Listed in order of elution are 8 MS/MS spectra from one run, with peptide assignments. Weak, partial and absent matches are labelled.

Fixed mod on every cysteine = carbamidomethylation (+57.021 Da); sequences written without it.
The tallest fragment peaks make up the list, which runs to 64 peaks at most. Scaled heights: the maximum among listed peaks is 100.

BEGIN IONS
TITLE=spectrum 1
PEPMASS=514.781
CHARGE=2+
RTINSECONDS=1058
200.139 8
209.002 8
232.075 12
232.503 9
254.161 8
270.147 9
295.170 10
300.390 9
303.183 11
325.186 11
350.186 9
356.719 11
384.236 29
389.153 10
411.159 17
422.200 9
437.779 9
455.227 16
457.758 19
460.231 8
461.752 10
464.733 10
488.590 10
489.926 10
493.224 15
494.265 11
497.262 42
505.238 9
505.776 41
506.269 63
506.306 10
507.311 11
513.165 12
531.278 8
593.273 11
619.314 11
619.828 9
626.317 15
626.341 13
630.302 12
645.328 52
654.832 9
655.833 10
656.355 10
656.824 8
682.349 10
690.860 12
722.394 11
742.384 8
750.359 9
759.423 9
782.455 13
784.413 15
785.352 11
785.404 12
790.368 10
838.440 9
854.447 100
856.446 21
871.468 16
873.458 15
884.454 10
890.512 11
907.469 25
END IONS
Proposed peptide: NLRNQLDR [0.98]
Intensity explained: 37%
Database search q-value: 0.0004
Source protein: Desmoplakin (DSP, P15924)
Organism: Homo sapiens
Annotated peaks: 200.139 = a2, 384.236 = b3, 457.758 = y7^2+, 505.776 = precursor-18^2+, 506.269 = precursor-17^2+, 531.278 = y4, 626.341 = b5, 645.328 = y5, 722.394 = b6-17, 784.413 = y6-17, 854.447 = b7

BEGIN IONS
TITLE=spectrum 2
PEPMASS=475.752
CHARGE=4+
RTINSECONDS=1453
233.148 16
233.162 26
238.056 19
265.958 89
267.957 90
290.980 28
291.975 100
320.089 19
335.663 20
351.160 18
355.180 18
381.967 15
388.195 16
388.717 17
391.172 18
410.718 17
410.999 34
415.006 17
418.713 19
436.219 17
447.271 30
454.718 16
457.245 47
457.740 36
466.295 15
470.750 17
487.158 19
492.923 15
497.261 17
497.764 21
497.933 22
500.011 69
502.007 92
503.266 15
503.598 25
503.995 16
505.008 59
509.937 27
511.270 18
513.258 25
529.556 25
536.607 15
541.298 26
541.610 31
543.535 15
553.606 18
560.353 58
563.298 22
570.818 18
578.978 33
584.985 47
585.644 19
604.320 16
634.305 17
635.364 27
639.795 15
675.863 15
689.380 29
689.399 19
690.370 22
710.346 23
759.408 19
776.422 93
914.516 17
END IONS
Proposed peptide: FLNEQKNLHSEISGKR [0.90]
Intensity explained: 22%
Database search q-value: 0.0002
Source protein: Desmoplakin (DSP, P15924)
Organism: Homo sapiens
Annotated peaks: 233.162 = a2, 388.717 = y7^2+, 410.718 = y14^4+, 447.271 = y4, 457.245 = y8^2+, 560.353 = y5, 570.818 = y10^2+, 584.985 = y15^3+, 689.399 = y6, 690.370 = y12-17^2+, 759.408 = y7-17, 776.422 = y7

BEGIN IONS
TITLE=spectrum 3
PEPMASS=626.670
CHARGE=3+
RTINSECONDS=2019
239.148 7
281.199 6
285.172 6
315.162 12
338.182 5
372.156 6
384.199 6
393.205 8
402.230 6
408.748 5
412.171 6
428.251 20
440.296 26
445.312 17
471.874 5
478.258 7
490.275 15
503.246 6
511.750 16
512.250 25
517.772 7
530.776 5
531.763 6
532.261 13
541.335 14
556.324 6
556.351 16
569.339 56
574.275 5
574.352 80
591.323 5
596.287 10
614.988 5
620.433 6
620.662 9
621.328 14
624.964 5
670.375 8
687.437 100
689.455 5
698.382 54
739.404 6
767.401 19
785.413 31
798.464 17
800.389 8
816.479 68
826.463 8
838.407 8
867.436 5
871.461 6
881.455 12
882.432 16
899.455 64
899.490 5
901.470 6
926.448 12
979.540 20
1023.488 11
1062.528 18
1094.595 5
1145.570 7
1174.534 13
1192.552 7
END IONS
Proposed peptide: VRALEESNYELEGKIK [0.99]
Intensity explained: 68%
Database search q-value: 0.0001
Source protein: Keratin, type I cytoskeletal 10 (KRT10, P13645)
Organism: Homo sapiens
Annotated peaks: 239.148 = b2-17, 285.172 = b5^2+, 393.205 = b7^2+, 408.748 = y7^2+, 428.251 = internal LEGK, 440.296 = b4, 445.312 = y4, 490.275 = y8^2+, 531.763 = b9^2+, 569.339 = b5, 574.352 = y5, 596.287 = b10^2+, 620.662 = precursor-18^3+, 687.437 = y6, 698.382 = b6, 767.401 = b7-18, 785.413 = b7, 798.464 = y7-18, 816.479 = y7, 871.461 = a8, 882.432 = b8-17, 899.455 = b8, 979.540 = y8, 1062.528 = b9, 1174.534 = b10-17

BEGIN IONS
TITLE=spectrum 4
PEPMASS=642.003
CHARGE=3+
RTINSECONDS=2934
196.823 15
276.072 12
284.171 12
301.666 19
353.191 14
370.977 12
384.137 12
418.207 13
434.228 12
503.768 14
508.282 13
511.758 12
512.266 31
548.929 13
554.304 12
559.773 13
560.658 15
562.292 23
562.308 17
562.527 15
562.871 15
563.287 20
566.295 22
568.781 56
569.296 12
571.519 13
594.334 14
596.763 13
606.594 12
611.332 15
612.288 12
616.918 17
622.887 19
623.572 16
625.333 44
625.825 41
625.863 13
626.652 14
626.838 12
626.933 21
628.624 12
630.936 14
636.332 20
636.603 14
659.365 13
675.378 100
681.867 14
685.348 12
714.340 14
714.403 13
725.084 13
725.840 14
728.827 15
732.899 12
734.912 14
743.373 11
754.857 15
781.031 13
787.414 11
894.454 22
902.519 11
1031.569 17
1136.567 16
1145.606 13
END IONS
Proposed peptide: MDHLRQLQNIIQATSR [0.99]
Intensity explained: 33%
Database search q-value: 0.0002
Source protein: Desmoplakin (DSP, P15924)
Organism: Homo sapiens
Annotated peaks: 384.137 = b3, 434.228 = y4, 511.758 = b8^2+, 559.773 = b9-18^2+, 562.292 = y5, 568.781 = b9^2+, 625.333 = b10^2+, 636.332 = precursor-17^3+, 675.378 = y6, 681.867 = b11^2+, 714.403 = y12^2+, 894.454 = b7, 902.519 = y8, 1136.567 = b9

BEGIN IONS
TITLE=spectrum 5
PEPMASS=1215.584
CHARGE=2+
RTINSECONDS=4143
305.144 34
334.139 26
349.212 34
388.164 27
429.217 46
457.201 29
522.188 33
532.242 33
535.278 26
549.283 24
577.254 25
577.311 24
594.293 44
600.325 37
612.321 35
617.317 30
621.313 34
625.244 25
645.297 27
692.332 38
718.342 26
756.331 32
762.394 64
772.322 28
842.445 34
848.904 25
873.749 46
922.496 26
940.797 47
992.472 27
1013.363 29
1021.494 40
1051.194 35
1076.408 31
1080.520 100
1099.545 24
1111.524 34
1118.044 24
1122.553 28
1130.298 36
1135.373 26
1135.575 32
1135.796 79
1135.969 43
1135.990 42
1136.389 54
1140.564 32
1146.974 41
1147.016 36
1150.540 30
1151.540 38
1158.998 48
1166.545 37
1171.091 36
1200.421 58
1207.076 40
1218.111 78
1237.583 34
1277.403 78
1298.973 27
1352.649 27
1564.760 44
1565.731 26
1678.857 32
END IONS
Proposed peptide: MTTLFCINVLSEVCGQDITTK [0.99]
Intensity explained: 25%
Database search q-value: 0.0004
Source protein: Serine/threonine-protein phosphatase 2A 65 kDa regulatory subunit A alpha isoform (PPP2R1A, P30153)
Organism: Homo sapiens
Annotated peaks: 334.139 = b3, 349.212 = y3, 388.164 = internal CIN, 429.217 = b4-18, 577.311 = y5, 594.293 = b5, 762.394 = y7, 992.472 = y17^2+, 1021.494 = y9, 1080.520 = b9, 1099.545 = y19^2+, 1150.540 = y10, 1151.540 = y10 13C, 1207.076 = precursor-17^2+, 1237.583 = y11

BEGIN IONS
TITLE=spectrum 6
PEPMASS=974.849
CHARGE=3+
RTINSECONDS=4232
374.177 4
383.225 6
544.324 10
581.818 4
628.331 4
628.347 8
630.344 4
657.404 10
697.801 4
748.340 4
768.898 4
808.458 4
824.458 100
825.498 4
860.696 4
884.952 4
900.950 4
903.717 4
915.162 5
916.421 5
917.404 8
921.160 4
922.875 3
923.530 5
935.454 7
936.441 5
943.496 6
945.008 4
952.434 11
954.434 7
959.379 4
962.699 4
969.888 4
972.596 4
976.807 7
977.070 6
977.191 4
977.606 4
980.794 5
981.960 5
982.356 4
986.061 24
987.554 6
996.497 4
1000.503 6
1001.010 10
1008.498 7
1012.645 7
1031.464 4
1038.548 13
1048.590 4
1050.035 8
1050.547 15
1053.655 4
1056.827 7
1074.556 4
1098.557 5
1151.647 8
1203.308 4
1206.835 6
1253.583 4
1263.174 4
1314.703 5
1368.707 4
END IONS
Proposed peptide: SVTICDYLPPHLVIYIDVPVPEVQR [0.90]
Intensity explained: 52%
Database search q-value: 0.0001
Source protein: NADH dehydrogenase [ubiquinone] 1 alpha subcomplex subunit 10, mitochondrial (NDUFA10, O95299)
Organism: Homo sapiens
Annotated peaks: 383.225 = b4-18, 544.324 = internal PPHLV, 628.347 = y5, 657.404 = internal PPHLVI, 824.458 = y7, 923.530 = y8, 952.434 = b8, 977.070 = y17-18^2+, 986.061 = y17^2+, 1000.503 = b17^2+, 1001.010 = b17^2+ 13C, 1031.464 = b9-18, 1038.548 = y9, 1050.035 = b18^2+, 1098.557 = b19^2+, 1151.647 = y10, 1314.703 = y11, 1368.707 = y23^2+

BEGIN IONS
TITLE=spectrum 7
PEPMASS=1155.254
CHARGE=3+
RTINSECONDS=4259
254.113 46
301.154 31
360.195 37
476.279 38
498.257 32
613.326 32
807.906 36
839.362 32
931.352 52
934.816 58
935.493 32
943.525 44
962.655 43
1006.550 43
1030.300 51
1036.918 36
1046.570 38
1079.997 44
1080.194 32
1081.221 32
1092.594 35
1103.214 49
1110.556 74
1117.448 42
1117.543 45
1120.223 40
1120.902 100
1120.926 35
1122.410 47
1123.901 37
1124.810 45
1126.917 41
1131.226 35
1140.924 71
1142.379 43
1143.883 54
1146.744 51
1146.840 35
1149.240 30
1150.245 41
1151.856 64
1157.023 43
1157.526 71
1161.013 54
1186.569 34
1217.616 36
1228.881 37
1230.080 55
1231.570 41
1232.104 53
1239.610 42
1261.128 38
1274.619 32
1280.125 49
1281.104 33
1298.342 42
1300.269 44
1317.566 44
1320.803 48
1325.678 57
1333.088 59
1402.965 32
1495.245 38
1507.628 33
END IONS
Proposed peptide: LLSYQTSLVSDGETWHVM[+15.9949]GISSLLPSLEAWK [0.60]
Annotated peaks: 943.525 = y8, 1092.594 = b10, 1117.543 = b20^2+, 1149.240 = precursor-18^3+, 1186.569 = y21^2+, 1230.080 = y22^2+, 1261.128 = b23^2+

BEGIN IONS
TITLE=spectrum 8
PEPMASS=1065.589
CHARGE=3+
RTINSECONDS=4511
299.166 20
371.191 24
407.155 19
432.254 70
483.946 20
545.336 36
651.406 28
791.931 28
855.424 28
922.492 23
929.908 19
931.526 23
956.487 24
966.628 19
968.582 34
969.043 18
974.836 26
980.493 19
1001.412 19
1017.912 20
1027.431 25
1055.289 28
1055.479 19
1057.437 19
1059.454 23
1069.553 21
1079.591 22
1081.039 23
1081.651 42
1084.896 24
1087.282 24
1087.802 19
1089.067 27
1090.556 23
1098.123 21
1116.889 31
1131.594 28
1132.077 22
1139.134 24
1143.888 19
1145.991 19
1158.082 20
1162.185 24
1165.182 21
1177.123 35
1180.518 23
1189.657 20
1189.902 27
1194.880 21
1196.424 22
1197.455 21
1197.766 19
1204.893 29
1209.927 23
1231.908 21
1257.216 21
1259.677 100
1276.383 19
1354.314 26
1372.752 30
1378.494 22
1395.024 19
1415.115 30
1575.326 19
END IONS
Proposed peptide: LLEILCLLLNEQELQLGAAECLLIAVSR [0.90]
Intensity explained: 24%
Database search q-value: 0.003
Source protein: Exportin-5 (XPO5, Q9HAV4)
Organism: Homo sapiens
Annotated peaks: 371.191 = internal QEL, 432.254 = y4, 545.336 = y5, 931.526 = y8, 968.582 = b8, 1081.651 = b9, 1131.594 = y10, 1259.677 = y12, 1372.752 = y13

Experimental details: The analysed material came from Homo sapiens. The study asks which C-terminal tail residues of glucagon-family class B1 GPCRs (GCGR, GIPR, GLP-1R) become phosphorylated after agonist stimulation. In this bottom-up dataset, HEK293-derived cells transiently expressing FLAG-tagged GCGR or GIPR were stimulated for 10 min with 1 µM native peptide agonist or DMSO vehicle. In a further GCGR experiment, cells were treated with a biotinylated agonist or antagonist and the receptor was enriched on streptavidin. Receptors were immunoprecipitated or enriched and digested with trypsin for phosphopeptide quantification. Proteolysis: trypsin.